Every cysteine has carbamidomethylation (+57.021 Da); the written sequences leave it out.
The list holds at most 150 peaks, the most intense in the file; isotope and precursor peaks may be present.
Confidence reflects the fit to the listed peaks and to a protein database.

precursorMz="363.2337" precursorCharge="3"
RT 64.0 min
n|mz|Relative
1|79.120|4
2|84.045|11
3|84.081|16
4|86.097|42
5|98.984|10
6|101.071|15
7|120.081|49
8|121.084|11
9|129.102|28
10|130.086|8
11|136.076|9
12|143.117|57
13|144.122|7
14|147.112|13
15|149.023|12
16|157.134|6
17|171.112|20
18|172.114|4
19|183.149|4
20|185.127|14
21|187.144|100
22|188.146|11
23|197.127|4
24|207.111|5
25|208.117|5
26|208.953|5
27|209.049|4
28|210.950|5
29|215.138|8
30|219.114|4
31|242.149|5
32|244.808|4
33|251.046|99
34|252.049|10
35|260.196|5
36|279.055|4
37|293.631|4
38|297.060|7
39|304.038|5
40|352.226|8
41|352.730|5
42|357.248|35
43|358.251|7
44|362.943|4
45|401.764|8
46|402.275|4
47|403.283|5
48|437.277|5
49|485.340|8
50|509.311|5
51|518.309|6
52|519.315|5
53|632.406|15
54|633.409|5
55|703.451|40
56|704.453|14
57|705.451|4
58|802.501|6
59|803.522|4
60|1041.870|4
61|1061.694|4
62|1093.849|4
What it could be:
* TIAVAFKPLK	99%
Modifications: none
Elemental formula: C53H90N12O12
Calculated monoisotopic mass: 1086.6801 Da
Mass error: -0.8 ppm
Bonds covered: 8 of 9
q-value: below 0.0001
Precursor neutral mass: 1086.679 Da
Residues whose order the peaks leave open: T1-I2
Peak assignments: 147.112 (y1); 260.196 (y2); 357.248 (y3); 485.340 (y4); 632.406 (y5); 703.451 (y6); 352.226 (y6^2); 802.501 (y7); 401.764 (y7^2); 437.277 (y8^2); 215.138 (b2); 129.102 (y1-18); 130.086 (y1-17); 197.127 (b2-18); 187.144 (a2); 143.117 (internal AV-28); 157.134 (internal IA-28); 171.112 (internal AV); 185.127 (internal IA); 242.149 (internal AVA); 84.081 (imm. K-17); 86.097 (imm. L/I); 120.081 (imm. F); 121.084 (imm. F M+1); 144.122 (internal AV-28 M+1); 172.114 (internal AV M+1); 188.146 (a2 M+1); 352.730 (y6^2 M+1); 358.251 (y3 M+1); 633.409 (y5 M+1); 704.453 (y6 M+1); 705.451 (y6 M+2)

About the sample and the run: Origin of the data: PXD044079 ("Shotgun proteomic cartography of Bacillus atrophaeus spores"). The sample material stems from Bacillus atrophaeus ATCC 9372. Recorded for this sample: strain: ATCC 9372; material: spores; extract: SDS-PAGE single band, trypsin digest. Enzyme: trypsin. The mass spectrometer was Q Exactive HF.